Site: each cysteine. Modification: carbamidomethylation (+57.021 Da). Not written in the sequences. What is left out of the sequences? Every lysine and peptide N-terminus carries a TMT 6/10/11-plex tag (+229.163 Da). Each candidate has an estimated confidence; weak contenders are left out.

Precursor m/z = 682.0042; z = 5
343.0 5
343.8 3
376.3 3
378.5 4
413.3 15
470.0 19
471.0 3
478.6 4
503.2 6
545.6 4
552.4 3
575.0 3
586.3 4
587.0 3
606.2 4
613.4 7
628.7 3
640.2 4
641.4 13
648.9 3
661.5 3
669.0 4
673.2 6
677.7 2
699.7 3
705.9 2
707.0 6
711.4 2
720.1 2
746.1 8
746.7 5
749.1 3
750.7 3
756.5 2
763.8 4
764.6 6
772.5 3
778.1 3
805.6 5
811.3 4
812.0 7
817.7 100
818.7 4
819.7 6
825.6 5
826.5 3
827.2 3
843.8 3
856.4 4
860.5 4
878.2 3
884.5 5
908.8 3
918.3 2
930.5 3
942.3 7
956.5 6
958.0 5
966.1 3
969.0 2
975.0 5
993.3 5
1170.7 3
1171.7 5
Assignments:
- y4, 503.2
- y7 +MLL, 860.5
- y10 +PVN, 1170.7
- b5, 756.5
- b6-H2O^2, 413.3
- b7-H2O^2, 470.0
- y19^3 or b13-H2O^2, 817.7
Proposed peptide: TILQASLPQNDIEILKPVNMLLSIQR [90%]
PTMs: only the fixed ones | Theoretical neutral mass: 3404.9835 Da | Explained intensity: 39% | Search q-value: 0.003 | Source protein: Intermembrane lipid transfer protein VPS13C (VPS13C, Q709C8) | Residues whose order the peaks leave open: T1-A5, S6-K16, P17-N19, M20-L22, S23-R26

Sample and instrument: Source organism: Homo sapiens. Lysates reduced (TCEP), alkylated (iodoacetamide), SP3 on-bead Lys-C/trypsin digestion, TMT labelling, pooling, high-pH reversed-phase fractionation into 24 fractions; LC-MS/MS with FAIMS on Orbitrap Fusion. Sample details: material: cell line lysate. The proteins had been digested by trypsin. Precursors were fragmented using CID; instrument: Orbitrap Fusion. MS2 resolution: low (0.5 m/z tolerance).